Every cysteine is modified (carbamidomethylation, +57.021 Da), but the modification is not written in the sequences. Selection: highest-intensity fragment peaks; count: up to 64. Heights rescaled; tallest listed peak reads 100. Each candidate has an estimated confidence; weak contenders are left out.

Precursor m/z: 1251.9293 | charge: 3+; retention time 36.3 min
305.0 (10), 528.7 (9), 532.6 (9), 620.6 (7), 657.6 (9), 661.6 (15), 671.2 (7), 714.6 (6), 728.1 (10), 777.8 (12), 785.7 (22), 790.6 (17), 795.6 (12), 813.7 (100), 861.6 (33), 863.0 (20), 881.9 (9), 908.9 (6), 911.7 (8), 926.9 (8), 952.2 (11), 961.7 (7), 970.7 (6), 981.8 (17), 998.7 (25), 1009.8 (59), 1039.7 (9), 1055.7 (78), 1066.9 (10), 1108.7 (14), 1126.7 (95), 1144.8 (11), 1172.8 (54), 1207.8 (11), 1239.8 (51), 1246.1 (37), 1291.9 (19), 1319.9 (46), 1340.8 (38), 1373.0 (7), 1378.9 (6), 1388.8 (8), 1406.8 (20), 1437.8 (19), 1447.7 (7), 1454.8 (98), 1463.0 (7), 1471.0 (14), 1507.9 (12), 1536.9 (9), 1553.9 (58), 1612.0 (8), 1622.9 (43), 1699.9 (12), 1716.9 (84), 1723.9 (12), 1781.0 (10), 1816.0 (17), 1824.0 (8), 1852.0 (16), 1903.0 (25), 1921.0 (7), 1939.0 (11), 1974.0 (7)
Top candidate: ELREEGVPVYFSTDTGASVYVNTLAGHAEEVEER (confidence 99%)
Matched intensity: 91%
Labelled peaks: y4+ at 532.6 | y5+ at 661.6 | y6+ at 790.6 | y7+ at 861.6 | y8+ at 998.7 | y9+ at 1055.7 | y10+ at 1126.7 | y11+ at 1239.8 | y11++ at 620.6 | y12+ at 1340.8 | y12++ at 671.2 | y13+ at 1454.8 | y13++ at 728.1 | y14+ at 1553.9 | y15+ at 1716.9 | y16+ at 1816.0 | y16++ at 908.9 | y17+ at 1903.0 | y17++ at 952.2 | y18+ at 1974.0 | y20++ at 1066.9 | b5+ at 657.6 | b6+ at 714.6 | b7+ at 813.7 | b9+ at 1009.8 | b10+ at 1172.8 | b11+ at 1319.9 | b12+ at 1406.8 | b13+ at 1507.9 | b14+ at 1622.9 | b15+ at 1723.9 | b16+ at 1781.0 | b17+ at 1852.0 | b17++ at 926.9 | b18+ at 1939.0 | b22++ at 1207.8 | b27++ at 1447.7 | b30++ at 1612.0 | y10-H2O+ at 1108.7 | y13-NH3+ at 1437.8 | y14-NH3+ at 1536.9 | y15-NH3+ at 1699.9 | b7-H2O+ at 795.6 | b12-H2O+ at 1388.8 | b18-H2O+ at 1921.0 | a7+ at 785.7 | a10+ at 1144.8 | y9++ or b4+ at 528.7 | y14++ or y22-H2O+++ at 777.8 | y24++ or a11+ at 1291.9 | prec-H2O+++ at 1246.1

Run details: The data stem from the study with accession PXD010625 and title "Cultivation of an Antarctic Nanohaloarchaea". Conditions of this sample: run type: fraction series; organism: Candidatus Nanohaloarchaeum antarcticus with Halorubrum lacusprofundi (enrichment co-culture); material: cells (whole cell protein extract); extract: SDS-PAGE gel slice, in-gel trypsin digest; fraction: gel slice below 52 kDa. Proteins were subjected to digestion with trypsin. The instrument in this experiment was Orbitrap Fusion Lumos. Fragment m/z values are accurate only to about 0.5.